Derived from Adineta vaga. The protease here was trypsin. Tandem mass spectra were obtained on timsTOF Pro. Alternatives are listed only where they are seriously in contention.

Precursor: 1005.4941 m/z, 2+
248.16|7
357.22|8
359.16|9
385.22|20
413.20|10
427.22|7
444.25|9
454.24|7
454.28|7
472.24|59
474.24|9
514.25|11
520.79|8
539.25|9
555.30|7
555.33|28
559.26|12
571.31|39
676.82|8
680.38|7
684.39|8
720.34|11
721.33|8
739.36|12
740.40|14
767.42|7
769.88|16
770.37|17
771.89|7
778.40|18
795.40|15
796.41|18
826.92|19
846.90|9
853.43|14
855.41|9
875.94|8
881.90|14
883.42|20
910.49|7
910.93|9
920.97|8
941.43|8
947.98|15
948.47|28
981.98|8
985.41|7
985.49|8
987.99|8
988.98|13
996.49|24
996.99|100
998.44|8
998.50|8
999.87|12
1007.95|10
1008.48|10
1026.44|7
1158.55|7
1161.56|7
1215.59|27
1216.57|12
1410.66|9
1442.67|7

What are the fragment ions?
y2 248.16
y3 385.22
y5 555.33
y7 740.40
y11 1158.55
y12 1215.59
y13++ 676.82
y14++ 720.34
y15++ 769.88
y17++ 875.94
y19++ 947.98
b4 359.16
b5 472.24
b6 571.31
b8 795.40
b18++ 881.90
y8-H2O 853.43
b5-H2O 454.24
p-H2O++ 996.49
p-NH3++ 996.99
int GSVL 357.22
y19++ M+1 948.47

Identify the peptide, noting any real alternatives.
DGSVLVSHGGTEMGQGLHTK (confidence 99%)

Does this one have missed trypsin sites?
None present.

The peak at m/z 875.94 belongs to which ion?
Assignment for m/z 875.94: y17++, i.e. the last 17 residues (VLVSHGGTEMGQGLHTK), charge 2+.

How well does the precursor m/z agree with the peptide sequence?
The theoretical m/z is 1005.4891, which gives an error of +5.0 ppm.

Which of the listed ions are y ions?
y2, y3, y5, y7, y11, y12, y13, y14, y15, y17 and y19.